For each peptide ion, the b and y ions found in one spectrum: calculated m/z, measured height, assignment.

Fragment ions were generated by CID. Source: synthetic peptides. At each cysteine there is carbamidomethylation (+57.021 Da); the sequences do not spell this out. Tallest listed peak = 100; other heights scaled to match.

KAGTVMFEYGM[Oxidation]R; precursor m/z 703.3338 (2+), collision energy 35
457.2769 2 b5
542.2391 5 y4
588.3174 2 b6
639.2863 2 y11++
671.2817 100 y5
735.3858 1 b7
818.3502 5 y6
864.4284 4 b8
949.3906 9 y7
1048.4591 4 y8
1206.5282 4 y10
1277.5653 4 y11

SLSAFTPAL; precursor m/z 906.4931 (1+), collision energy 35
288.1554 1 b3
300.1918 23 y3
401.2395 39 y4
506.2609 6 b5
548.3079 10 y5
607.3086 100 b6
619.3450 7 y6
704.3614 6 b7
706.3770 20 y7
775.3985 38 b8
819.4611 3 y8

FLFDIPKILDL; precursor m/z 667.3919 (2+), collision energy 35
247.1288 8 y2
261.1598 17 b2
349.7260 2 y6++
360.2129 3 y3
406.2680 1 y7++
408.2282 6 b3
473.2970 3 y4
487.7891 2 b8++
523.2551 17 b4
537.3157 14 y9++
544.3312 7 b9++
593.8577 7 y10++
601.3920 55 y5
636.3392 54 b5
698.4447 100 y6
811.5287 13 y7
861.4869 2 b7
926.5557 19 y8
974.5710 8 b8
1073.6241 44 y9
1087.6550 23 b9
1202.6820 8 b10

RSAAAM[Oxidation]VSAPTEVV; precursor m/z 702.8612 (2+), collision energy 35
386.2146 1 b4
457.2518 2 b5
544.2977 37 y5
594.7875 48 b12++
604.2872 5 b6
615.3348 8 y6
644.3217 100 b13++
790.3876 10 b8
801.4352 3 y8
861.4247 59 b9
948.4706 2 y9
1059.5251 3 b11
1188.5677 9 b12

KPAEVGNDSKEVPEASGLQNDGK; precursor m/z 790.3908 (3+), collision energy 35
297.1921 2 b3
319.1612 2 y3
409.7038 2 y8++
426.2347 3 b4
433.2041 3 y4
445.2223 1 y9++
449.7169 2 b9++
513.7643 2 b10++
525.3031 5 b5
558.2700 43 y11++
561.2627 7 y5
578.2856 19 b11++
582.3246 3 b6
607.8042 4 y12++
627.8199 82 b12++
674.3468 4 y6
676.3463 4 b13++
696.3675 2 b7
731.3682 14 y7
736.3730 7 y14++
740.8676 7 b14++
776.3861 9 b15++
779.8890 23 y15++
811.3945 28 b8
818.4003 12 y8
819.9021 10 b16++
848.4128 2 b17++
889.4374 18 y9
894.4240 2 y17++
898.4265 10 b9
904.9549 5 b18++
922.9347 7 y18++
968.9842 4 b19++
972.4689 5 y19++
1018.4800 6 y10
1026.5215 9 b10
1036.9902 7 y20++
1072.5088 11 y21++
1083.5190 19 b21++
1112.0298 6 b22++
1115.5327 100 y11
1121.0352 20 y22++
1155.5641 2 b11
1214.6012 8 y12
1254.6324 20 b12
1343.6438 3 y13

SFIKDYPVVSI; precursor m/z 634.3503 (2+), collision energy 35
219.1339 37 y2
235.1077 4 b2
296.1605 4 b5++
318.2024 18 y3
348.1918 4 b3
417.2708 1 y4
426.2185 3 b7++
475.7527 12 b8++
476.2867 6 b4
514.3235 35 y5
517.3000 3 y9++
525.2869 48 b9++
568.8030 100 b10++
591.3137 5 b5
677.3868 3 y6
754.3770 35 b6
792.4138 3 y7
851.4298 2 b7
920.5088 6 y8
950.4982 54 b8
1033.5928 7 y9
1049.5667 98 b9
1136.5986 5 b10

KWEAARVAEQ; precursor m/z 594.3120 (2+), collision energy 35
276.1190 2 y2
315.1815 6 b2
347.1561 2 y3
444.2242 6 b3
446.2245 2 y4
456.7561 6 b8++
515.2612 3 b4
521.2775 32 b9++
530.2645 18 y9++
586.2984 47 b5
602.3256 7 y5
673.3628 13 y6
742.3995 4 b6
744.3999 39 y7
841.4679 6 b7
873.4424 73 y8
912.5050 13 b8
1041.5476 20 b9
1059.5217 100 y9

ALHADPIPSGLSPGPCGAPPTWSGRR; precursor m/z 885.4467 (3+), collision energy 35
322.1874 5 b3
381.7039 1 y6++
393.2245 4 b4
478.7567 2 y8++
508.2514 11 b5
718.3882 4 b7
748.3648 2 y14++
791.8808 2 y15++
848.4229 1 y16++
849.9171 3 b18++
859.4533 1 y7
876.9335 2 y17++
968.9760 17 y19++
1074.0443 100 y21++
1131.5579 26 y22++
1167.0764 24 y23++
1235.6058 2 y24++

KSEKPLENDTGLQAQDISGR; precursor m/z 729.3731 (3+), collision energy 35
232.1404 5 y2
319.1725 24 y3
338.1747 2 y6++
342.2080 2 b6++
345.1768 6 b3
373.6932 2 y7++
406.7292 1 b7++
432.2565 28 y4
437.7225 7 y8++
463.7507 2 b8++
473.2718 25 b4
494.2645 8 y9++
521.2642 20 b9++
522.7753 5 y10++
547.2834 40 y5
570.3246 2 b5
571.7880 16 b10++
573.2991 18 y11++
600.2988 5 b11++
630.8126 7 y12++
656.8408 66 b12++
675.3420 61 y6
683.4086 10 b6
687.8340 10 y13++
720.8701 61 b13++
746.3792 100 y7
752.3553 2 y14++
756.3887 36 b14++
812.4512 19 b7
820.4179 32 b15++
857.4238 47 y16++
874.4377 59 y8
877.9314 31 b16++
921.4713 10 y17++
926.4942 8 b8
934.4734 33 b17++
977.9894 13 b18++
985.9926 4 y18++
987.5218 9 y9
1006.5002 10 b19++
1029.5085 49 y19++
1041.5211 10 b9
1044.5432 21 y10
1142.5688 5 b10
1145.5909 12 y11
1199.5902 8 b11
1260.6179 2 y12
1312.6743 10 b12
1511.7700 1 b14

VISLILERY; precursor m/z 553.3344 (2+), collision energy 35
182.0812 13 y1
213.1598 21 b2
300.1918 9 b3
338.1823 19 y2
413.2758 23 b4
447.2582 9 y7++
462.7975 83 b8++
467.2249 53 y3
503.8002 6 y8++
526.3599 53 b5
580.3090 79 y4
639.4440 30 b6
693.3930 46 y5
768.4866 10 b7
806.4771 13 y6
893.5091 100 y7
924.5877 61 b8

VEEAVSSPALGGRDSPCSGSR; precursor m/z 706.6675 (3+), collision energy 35
229.1183 6 b2
358.1609 4 b3
429.1980 8 b4
511.2276 1 y9++
528.2664 12 b5
568.2491 6 y11++
615.2985 4 b6
624.7911 5 y12++
663.2879 2 y6
684.8413 4 b14++
750.3199 2 y7
752.3521 27 y15++
795.8681 100 y16++
845.4023 32 y17++
870.4203 1 b9
880.9208 23 y18++
945.4421 52 y19++
1009.9634 1 y20++